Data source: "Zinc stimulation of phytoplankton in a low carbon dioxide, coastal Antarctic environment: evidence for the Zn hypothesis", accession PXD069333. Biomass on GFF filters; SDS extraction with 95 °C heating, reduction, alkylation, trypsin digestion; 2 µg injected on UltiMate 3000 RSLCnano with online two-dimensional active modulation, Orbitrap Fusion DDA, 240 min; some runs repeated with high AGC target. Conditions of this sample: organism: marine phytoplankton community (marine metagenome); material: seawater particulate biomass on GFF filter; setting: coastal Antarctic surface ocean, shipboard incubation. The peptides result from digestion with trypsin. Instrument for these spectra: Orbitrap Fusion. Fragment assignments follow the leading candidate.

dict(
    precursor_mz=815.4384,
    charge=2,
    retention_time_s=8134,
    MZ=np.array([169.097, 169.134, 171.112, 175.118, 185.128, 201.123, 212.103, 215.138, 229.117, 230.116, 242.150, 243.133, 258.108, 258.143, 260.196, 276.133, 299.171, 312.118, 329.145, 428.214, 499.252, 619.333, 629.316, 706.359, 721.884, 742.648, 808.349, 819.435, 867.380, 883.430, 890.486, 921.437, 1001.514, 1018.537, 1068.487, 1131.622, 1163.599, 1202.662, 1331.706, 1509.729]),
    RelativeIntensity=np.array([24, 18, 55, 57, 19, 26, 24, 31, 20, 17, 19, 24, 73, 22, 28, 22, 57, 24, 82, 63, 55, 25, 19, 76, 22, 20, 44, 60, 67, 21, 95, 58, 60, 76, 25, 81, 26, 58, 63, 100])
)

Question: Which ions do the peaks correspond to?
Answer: 260.20 [y2 +LK], 619.33 [y5 +TEE], 706.36 [y6 +S], 819.44 [y7 +L], 890.49 [y8 +A], 1018.54 [y9 +Q], 1131.62 [y10 +L], 1202.66 [y11 +A], 1331.71 [y12 +E], 171.11 [b2 +AV], 299.17 [b3 +Q], 428.21 [b4 +E], 499.25 [b5 +A], 1001.51 [y9-17], 185.13 [int AL], 201.12 [int LS], 215.14 [int EL-28], 242.15 [int LQ], 243.13 [int EL], 258.11 [int QE], 329.15 [int QEA]

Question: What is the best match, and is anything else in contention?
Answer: AVQEALQALSTEELK
Reliability: near certain
Could also be: -